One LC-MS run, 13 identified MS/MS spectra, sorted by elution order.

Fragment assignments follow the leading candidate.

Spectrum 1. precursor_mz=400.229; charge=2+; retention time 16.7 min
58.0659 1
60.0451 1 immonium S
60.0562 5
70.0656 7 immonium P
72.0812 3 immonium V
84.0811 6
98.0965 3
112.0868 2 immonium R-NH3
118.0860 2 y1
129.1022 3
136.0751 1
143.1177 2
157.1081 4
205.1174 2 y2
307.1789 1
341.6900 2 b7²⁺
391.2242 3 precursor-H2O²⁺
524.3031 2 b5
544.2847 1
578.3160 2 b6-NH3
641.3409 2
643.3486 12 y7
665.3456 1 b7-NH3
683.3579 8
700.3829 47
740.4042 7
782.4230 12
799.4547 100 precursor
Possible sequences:
1. RPGGRASV	90%
Molecular formula: C32H58N14O10
Calculated monoisotopic mass: 798.4460 Da
Observed mass: 798.443 Da
Stretches of unproven order: P2-R5

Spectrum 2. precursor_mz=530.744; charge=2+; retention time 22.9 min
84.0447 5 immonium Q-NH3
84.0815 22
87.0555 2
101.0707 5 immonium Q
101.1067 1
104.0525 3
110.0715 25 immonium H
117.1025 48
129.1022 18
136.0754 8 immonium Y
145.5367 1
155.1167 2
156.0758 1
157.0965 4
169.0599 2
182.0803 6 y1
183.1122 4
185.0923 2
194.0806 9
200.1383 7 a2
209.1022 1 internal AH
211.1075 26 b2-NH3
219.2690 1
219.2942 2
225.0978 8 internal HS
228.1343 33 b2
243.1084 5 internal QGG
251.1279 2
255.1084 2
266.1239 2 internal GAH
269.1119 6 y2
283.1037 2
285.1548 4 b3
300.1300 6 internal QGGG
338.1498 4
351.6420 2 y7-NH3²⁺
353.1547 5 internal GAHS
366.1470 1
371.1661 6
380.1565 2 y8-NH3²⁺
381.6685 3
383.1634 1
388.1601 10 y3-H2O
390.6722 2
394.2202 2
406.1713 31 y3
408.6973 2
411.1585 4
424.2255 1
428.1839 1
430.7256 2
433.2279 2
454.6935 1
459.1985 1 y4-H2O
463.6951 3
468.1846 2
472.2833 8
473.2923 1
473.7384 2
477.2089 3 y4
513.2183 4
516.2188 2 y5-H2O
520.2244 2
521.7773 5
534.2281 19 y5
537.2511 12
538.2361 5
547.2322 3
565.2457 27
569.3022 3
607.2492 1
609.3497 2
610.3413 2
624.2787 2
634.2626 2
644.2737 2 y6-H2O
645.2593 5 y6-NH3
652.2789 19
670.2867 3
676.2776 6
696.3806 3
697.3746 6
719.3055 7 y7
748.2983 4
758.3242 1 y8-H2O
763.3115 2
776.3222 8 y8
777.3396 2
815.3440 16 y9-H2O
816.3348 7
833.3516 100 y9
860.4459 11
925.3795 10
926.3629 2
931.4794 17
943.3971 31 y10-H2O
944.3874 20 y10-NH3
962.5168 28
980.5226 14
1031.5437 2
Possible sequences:
1. VQGGGQGAHSY	99%
Molecular formula: C44H65N15O16
Calculated monoisotopic mass: 1059.4734 Da
Observed mass: 1059.473 Da
Stretches of unproven order: V1-Q2, G5-Q6

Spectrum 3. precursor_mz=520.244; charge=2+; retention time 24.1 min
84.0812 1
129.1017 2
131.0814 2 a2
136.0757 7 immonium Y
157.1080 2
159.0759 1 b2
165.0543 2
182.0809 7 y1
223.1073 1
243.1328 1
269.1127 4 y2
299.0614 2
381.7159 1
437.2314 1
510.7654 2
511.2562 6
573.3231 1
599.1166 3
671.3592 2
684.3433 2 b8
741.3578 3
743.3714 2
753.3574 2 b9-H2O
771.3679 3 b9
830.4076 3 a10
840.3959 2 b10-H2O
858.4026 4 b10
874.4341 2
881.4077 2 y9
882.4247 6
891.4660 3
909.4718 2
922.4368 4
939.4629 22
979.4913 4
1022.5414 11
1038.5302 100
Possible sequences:
1. ASPRGAGSSSY	90%
Molecular formula: C42H66N14O17
Calculated monoisotopic mass: 1038.4730 Da
Observed mass: 1038.473 Da
Stretches of unproven order: A1-S2, P3-S8

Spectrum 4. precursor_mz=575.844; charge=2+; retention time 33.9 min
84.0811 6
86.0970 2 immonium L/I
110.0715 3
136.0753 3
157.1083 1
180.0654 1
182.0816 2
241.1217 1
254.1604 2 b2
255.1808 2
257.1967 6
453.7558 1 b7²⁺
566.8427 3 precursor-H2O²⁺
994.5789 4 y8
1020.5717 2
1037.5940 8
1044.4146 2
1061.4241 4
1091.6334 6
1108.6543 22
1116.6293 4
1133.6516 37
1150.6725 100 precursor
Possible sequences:
1. RPRPERNIL	90%
Molecular formula: C49H87N19O13
Calculated monoisotopic mass: 1149.6731 Da
Observed mass: 1149.673 Da
Stretches of unproven order: R3-N7

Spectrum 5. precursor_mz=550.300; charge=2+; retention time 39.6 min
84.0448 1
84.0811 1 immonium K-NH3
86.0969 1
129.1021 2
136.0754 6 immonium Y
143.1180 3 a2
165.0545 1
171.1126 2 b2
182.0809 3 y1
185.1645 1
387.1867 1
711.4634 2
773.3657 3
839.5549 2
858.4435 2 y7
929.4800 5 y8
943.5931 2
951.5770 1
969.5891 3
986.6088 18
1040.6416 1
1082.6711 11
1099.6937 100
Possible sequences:
1. AVASFRSKAY	90%
Molecular formula: C50H78N14O14
Calculated monoisotopic mass: 1098.5822 Da
Observed mass: 1098.585 Da
Stretches of unproven order: A1-V2, S4-A9

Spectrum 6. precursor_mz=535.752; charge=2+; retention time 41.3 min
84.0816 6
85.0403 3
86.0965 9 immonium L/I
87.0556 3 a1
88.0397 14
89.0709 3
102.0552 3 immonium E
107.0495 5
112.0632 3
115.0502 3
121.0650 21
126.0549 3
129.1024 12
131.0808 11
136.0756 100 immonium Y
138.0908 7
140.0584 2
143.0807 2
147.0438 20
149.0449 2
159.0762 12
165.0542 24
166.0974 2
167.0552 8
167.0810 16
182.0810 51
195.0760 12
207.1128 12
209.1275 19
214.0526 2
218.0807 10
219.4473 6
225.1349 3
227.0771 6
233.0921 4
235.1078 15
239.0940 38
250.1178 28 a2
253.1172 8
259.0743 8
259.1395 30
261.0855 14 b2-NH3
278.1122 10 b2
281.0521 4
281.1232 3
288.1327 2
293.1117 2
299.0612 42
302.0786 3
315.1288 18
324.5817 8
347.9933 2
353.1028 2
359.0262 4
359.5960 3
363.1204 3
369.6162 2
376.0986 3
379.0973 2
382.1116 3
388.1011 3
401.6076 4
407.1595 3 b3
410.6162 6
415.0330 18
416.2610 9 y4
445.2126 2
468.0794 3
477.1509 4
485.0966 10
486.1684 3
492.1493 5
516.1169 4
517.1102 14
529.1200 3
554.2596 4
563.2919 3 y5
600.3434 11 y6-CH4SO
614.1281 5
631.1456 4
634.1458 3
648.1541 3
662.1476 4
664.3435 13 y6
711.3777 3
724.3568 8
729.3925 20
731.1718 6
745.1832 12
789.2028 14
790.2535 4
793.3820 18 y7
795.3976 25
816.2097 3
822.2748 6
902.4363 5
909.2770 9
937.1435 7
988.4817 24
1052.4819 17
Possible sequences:
1. NYETM[+15.9949]GRAL	95%
Molecular formula: C44H71N13O16S
Calculated monoisotopic mass: 1069.4862 Da
Observed mass: 1069.489 Da
Stretches of unproven order: N1-Y2, G6-L9

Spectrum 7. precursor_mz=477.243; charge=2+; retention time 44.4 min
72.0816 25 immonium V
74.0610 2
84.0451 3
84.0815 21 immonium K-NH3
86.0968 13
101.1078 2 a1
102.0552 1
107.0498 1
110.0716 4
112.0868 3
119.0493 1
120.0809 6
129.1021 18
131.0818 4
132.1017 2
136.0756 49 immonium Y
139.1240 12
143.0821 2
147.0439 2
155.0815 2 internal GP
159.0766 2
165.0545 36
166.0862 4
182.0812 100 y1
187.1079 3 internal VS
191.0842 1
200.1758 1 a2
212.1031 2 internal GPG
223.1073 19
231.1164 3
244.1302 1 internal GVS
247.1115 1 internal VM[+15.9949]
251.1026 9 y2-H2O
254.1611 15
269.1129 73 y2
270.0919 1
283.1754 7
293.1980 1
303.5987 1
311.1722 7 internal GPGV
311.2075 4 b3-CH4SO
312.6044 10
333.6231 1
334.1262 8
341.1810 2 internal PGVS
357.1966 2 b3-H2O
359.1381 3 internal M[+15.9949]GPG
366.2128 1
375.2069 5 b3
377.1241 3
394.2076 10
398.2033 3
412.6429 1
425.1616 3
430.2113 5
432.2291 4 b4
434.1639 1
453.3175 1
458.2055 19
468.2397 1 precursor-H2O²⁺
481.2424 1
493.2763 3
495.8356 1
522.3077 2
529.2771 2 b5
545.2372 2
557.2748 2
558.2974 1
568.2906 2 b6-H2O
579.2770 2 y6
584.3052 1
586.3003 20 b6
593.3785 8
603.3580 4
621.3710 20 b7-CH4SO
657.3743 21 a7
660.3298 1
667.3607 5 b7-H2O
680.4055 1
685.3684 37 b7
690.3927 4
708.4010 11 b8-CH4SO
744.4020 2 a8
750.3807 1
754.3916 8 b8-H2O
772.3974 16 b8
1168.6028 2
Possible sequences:
1. KVM[+15.9949]GPGVSY	99%
Molecular formula: C42H68N10O13S
Calculated monoisotopic mass: 952.4688 Da
Observed mass: 952.471 Da
Stretches of unproven order: K1-M3

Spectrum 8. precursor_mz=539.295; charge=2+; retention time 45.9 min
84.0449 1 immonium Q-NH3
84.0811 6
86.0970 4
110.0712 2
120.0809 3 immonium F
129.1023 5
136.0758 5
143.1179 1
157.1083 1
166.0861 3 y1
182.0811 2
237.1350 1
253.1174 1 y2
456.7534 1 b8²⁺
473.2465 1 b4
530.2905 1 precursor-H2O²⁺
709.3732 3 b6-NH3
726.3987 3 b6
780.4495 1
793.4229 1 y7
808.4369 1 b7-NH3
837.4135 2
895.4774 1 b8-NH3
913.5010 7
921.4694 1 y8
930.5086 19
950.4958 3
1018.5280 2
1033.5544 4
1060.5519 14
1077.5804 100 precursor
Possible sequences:
1. RQSTPRVSF	90%
Molecular formula: C46H76N16O14
Calculated monoisotopic mass: 1076.5727 Da
Observed mass: 1076.575 Da
Stretches of unproven order: S3-T4, P5-R6

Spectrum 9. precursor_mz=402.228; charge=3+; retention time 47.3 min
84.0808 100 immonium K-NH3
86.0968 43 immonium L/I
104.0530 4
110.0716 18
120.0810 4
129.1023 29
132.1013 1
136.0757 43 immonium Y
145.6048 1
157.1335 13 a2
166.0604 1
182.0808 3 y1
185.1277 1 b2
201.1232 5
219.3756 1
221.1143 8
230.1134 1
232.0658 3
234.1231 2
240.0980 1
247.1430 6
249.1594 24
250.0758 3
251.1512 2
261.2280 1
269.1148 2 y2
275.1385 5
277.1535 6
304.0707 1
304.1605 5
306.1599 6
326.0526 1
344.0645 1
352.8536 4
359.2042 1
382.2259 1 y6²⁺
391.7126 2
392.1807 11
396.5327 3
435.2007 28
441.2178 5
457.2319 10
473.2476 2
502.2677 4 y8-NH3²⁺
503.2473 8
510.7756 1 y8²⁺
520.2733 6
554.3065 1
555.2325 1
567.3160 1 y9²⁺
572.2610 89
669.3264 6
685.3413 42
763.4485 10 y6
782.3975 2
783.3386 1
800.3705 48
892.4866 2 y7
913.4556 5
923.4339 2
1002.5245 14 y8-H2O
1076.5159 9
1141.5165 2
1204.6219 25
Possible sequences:
1. ALQEPRKLSY	99%
Molecular formula: C54H89N15O16
Calculated monoisotopic mass: 1203.6612 Da
Observed mass: 1203.662 Da
Stretches of unproven order: P5-L8
Further peaks fit a co-eluting peptide: KYLDIHERM [z=3] - 306.1599 = y2, 435.2007 = y3, 520.2733 = b4, 572.2610 = y4, 685.3413 = y5, 800.3705 = y6, 913.4556 = y7, 1076.5159 = y8

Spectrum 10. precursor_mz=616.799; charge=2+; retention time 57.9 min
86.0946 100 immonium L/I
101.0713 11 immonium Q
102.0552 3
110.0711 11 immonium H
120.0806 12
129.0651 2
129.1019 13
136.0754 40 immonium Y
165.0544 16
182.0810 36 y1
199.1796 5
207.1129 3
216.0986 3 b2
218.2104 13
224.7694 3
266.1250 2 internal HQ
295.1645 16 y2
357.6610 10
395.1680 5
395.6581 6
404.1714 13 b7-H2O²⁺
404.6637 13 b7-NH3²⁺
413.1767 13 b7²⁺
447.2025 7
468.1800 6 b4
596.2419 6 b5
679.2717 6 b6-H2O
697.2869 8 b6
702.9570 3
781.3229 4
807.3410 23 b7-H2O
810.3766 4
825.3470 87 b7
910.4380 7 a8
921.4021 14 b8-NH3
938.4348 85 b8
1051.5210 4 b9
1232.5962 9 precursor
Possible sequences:
1. NTDHQTQLLY	99%
Molecular formula: C53H81N15O19
Calculated monoisotopic mass: 1231.5833 Da
Observed mass: 1231.583 Da
Stretches of unproven order: N1-T2, D3-H4

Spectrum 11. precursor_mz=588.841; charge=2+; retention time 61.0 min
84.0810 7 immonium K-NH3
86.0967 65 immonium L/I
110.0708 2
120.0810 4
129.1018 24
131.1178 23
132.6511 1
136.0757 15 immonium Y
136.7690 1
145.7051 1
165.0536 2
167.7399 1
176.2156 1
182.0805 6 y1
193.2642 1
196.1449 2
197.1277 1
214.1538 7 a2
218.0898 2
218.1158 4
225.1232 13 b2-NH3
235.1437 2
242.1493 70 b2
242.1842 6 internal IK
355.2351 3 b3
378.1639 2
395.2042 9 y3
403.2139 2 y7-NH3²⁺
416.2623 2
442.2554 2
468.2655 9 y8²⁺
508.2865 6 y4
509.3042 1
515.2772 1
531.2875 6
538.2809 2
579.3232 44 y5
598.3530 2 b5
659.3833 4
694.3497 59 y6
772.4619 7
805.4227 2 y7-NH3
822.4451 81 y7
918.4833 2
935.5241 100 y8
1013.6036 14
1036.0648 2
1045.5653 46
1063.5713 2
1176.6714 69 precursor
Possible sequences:
1. IQIKDAIGRY	99%
Molecular formula: C53H89N15O15
Calculated monoisotopic mass: 1175.6663 Da
Observed mass: 1175.667 Da
Stretches of unproven order: I1-Q2, G8-R9

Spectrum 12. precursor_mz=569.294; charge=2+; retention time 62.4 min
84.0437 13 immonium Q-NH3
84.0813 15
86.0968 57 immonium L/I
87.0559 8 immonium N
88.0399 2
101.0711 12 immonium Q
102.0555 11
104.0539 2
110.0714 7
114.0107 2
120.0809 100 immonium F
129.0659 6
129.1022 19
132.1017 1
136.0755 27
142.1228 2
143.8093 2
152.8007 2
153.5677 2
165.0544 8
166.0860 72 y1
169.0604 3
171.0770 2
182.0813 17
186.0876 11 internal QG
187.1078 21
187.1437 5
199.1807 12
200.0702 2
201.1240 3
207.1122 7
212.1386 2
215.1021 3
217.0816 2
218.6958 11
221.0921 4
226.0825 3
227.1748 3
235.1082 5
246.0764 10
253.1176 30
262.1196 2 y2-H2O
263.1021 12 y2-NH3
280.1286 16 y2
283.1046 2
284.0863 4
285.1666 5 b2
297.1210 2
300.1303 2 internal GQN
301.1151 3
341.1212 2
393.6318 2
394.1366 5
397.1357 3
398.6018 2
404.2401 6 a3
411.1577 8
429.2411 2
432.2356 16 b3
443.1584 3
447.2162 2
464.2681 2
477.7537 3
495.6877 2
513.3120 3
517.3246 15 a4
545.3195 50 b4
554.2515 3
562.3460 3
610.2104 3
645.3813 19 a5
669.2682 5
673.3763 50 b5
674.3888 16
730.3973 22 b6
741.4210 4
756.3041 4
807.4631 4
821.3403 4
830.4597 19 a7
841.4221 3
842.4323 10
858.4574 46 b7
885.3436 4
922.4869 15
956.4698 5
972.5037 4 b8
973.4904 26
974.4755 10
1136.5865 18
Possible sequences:
1. RQFLQGQNF	99%
Molecular formula: C51H76N16O14
Calculated monoisotopic mass: 1136.5727 Da
Observed mass: 1136.573 Da
Stretches of unproven order: R1-Q2

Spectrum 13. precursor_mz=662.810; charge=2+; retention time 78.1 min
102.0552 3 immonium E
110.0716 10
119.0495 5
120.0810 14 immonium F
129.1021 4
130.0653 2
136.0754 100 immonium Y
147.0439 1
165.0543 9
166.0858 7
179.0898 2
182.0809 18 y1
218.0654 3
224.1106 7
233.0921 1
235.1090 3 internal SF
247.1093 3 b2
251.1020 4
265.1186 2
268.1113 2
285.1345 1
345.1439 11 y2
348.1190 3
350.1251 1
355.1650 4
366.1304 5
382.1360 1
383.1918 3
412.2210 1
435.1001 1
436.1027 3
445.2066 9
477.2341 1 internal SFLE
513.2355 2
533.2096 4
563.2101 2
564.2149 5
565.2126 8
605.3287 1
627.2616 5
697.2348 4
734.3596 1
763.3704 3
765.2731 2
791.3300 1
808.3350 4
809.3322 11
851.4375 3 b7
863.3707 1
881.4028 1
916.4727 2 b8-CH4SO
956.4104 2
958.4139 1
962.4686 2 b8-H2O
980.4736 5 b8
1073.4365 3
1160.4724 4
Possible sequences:
1. VM[+15.9949]EKSFLEYY	90%
Molecular formula: C62H89N11O19S
Calculated monoisotopic mass: 1323.6057 Da
Observed mass: 1323.605 Da
Stretches of unproven order: V1-M2, E3-L7

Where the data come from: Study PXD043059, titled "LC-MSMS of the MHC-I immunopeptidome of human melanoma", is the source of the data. This sample is of Homo sapiens origin. Sample conditions: extract: MHC class I immunoprecipitated peptides. These are peptides measured without any protease digest. Instrument | orbitrap.